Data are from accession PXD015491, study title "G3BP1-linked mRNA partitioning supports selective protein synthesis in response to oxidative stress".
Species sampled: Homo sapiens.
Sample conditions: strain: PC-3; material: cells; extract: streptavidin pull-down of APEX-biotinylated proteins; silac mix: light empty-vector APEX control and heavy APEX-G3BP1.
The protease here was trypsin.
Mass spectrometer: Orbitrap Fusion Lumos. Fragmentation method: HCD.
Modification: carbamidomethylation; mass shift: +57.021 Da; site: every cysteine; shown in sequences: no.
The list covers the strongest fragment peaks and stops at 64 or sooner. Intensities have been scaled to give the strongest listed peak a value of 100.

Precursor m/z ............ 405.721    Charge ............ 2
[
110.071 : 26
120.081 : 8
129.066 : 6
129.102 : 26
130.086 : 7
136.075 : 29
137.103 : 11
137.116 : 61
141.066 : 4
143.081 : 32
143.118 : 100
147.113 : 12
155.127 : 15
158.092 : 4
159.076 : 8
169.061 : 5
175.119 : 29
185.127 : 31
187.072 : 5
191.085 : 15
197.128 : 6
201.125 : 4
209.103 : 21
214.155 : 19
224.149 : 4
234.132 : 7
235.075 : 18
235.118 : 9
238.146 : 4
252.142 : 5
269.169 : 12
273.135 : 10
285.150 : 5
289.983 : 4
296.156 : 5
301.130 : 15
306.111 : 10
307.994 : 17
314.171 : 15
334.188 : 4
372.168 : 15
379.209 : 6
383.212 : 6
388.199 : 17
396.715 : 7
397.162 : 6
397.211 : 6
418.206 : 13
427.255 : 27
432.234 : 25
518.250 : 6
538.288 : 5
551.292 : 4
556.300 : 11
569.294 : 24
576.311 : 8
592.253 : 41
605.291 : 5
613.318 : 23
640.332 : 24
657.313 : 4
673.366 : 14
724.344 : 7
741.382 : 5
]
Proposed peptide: GALHNYK(+8)
Assignment confidence: 40%
Fragment matches:
155.127 → y1
432.234 → y3
569.294 → y4
285.150 → y4(2+)
129.066 → b2
379.209 → b4
137.116 → y1-18
214.155 → a3
396.715 → precursor-18(2+)
397.211 → precursor-17(2+)
110.071 → immonium H
136.075 → immonium Y